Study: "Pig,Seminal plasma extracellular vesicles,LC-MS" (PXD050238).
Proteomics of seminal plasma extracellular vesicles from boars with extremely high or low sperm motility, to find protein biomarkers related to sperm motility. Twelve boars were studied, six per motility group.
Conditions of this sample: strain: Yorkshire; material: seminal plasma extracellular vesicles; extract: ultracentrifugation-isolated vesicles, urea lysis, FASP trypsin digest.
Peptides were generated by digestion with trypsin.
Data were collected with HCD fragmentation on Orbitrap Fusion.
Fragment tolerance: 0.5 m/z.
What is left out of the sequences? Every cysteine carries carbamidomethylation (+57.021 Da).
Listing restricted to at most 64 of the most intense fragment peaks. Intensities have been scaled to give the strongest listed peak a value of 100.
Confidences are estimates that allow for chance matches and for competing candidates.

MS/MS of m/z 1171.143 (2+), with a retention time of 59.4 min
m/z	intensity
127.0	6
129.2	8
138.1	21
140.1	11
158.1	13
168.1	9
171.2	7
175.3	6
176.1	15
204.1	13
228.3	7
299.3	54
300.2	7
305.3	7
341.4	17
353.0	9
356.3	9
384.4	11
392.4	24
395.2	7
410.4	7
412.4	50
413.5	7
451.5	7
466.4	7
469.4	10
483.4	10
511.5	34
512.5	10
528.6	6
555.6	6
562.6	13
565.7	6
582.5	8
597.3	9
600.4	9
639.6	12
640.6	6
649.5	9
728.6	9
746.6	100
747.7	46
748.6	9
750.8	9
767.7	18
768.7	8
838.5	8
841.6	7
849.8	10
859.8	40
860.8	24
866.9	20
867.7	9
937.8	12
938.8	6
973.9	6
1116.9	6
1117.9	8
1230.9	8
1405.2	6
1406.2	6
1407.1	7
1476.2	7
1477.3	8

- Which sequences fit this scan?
  * AVQLVQQVASSNGSILPSGLSASK (confidence 99%)

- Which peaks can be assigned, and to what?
  305.3 (y3), 392.4 (y4), 562.6 (y6), 649.5 (y7), 746.6 (y8), 859.8 (y9), 1116.9 (y12), 1230.9 (y13), 1476.2 (y16), 171.2 (b2), 299.3 (b3), 412.4 (b4), 511.5 (b5), 639.6 (b6), 767.7 (b7), 866.9 (b8), 937.8 (b9), 129.2 (y1-18), 728.6 (y8-18), 841.6 (y9-18), 750.8 (b7-17), 849.8 (b8-17), 384.4 (a4), 483.4 (a5), 413.5 (b4 iso1), 512.5 (b5 iso1), 640.6 (b6 iso1), 747.7 (y8 iso1), 768.7 (b7 iso1), 860.8 (y9 iso1), 867.7 (b8 iso1), 938.8 (b9 iso1)